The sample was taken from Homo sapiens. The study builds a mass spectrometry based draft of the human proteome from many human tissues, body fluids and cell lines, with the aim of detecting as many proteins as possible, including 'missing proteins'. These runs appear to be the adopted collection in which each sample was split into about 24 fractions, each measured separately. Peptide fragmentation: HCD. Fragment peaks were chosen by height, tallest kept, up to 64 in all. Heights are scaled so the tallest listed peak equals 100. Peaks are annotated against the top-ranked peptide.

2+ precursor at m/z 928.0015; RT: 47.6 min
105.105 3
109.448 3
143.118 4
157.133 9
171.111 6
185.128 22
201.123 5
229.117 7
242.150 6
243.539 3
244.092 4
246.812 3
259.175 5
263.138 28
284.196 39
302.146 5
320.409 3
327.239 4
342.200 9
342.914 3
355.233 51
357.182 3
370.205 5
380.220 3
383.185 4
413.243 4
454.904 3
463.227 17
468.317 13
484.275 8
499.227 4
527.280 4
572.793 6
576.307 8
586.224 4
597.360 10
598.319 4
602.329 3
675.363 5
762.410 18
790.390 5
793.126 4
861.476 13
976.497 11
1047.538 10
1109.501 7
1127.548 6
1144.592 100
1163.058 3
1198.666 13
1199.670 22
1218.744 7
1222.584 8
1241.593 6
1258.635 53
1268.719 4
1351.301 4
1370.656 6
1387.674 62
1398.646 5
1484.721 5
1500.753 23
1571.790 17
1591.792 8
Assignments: 143.12 [VA-CO internal], 157.13 [a2], 171.11 [VA internal], 185.13 [b2], 201.12 [IS internal], 244.09 [EN internal], 284.20 [b3], 327.24 [a4], 355.23 [b4], 463.23 [y4], 468.32 [b5], 572.79 [y11++], 576.31 [y5], 597.36 [b6], 762.41 [y7], 861.48 [y8], 976.50 [y9], 1047.54 [y10], 1144.59 [y11], 1241.59 [y12-NH3], 1258.64 [y12], 1370.66 [y13-NH3], 1387.67 [y13], 1500.75 [y14], 1571.79 [y15]
Interpretation: AIVAIENPADVSVISSRN - almost certain, 99%
PTMs: none | Elemental formula: C79H135N23O28 | Neutral mass: 1853.988 Da | Order not fixed by the main ion series: A1-I2, S12-V13, S15-N18